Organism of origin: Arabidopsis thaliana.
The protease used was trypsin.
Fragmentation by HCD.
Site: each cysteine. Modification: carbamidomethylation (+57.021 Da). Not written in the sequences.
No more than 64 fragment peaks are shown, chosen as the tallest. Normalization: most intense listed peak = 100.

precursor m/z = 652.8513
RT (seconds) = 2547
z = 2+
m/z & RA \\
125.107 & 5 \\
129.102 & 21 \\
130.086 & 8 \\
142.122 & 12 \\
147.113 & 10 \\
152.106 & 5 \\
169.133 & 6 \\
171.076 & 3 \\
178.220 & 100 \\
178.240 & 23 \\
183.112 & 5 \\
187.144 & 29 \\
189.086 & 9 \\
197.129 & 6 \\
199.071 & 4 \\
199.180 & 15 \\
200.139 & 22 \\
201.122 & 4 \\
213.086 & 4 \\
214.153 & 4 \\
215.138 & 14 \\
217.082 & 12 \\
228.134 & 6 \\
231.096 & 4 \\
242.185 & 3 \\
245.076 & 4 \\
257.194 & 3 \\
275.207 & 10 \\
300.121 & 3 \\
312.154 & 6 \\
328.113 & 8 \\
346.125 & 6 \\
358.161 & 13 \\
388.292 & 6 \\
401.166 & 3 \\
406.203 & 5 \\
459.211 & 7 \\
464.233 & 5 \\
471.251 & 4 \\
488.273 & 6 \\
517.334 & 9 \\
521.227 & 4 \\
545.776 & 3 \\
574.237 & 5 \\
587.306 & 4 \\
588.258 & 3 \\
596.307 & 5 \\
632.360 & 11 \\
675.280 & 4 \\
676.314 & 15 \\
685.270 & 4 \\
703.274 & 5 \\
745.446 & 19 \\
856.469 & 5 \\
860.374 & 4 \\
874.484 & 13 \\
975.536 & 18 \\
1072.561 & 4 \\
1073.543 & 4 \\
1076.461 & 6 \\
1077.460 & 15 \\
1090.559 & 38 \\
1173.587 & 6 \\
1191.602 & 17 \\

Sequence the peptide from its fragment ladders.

The precursor at m/z 652.8513, charge 2+, has a neutral mass of 1303.688 Da.

y-ion series, C-terminus onward, starting at 19.018 (water plus a proton):
y1 147.113: +128.095 = K
y2 275.207: +128.094 = K
y3 388.292: +113.085 = L/I
y4 517.334: +129.042 = E
y5 632.360: +115.026 = D
y6 745.446: +113.086 = L/I
y7 874.484: +129.038 = E
y8 975.536: +101.052 = T
y9 1090.559: +115.023 = D
y10 1191.602: +101.043 = T
Remainder from the last y ion to MH+: 113.09 = L/I

Matched peptide: LTDTELDELKK. Calculated mass: 1303.687 Da. Telling L from I takes more than these masses.

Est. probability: 99%
Peaks accounted for:
  129.10 y1-H2O
  130.09 y1-NH3
  147.11 y1
  187.14 a2
  197.13 b2-H2O
  215.14 b2
  257.19 y2-H2O
  275.21 y2
  312.15 b3-H2O
  328.11 int(DTE-H2O)
  346.13 int(DTE)
  358.16 int(ELD)
  388.29 y3
  459.21 int(DTEL)
  488.27 y8++
  517.33 y4
  587.31 y10-H2O++
  596.31 y10++
  632.36 y5
  745.45 y6
  856.47 y7-H2O
  874.48 y7
  975.54 y8
  1072.56 y9-H2O
  1073.54 y9-NH3
  1090.56 y9
  1173.59 y10-H2O
  1191.60 y10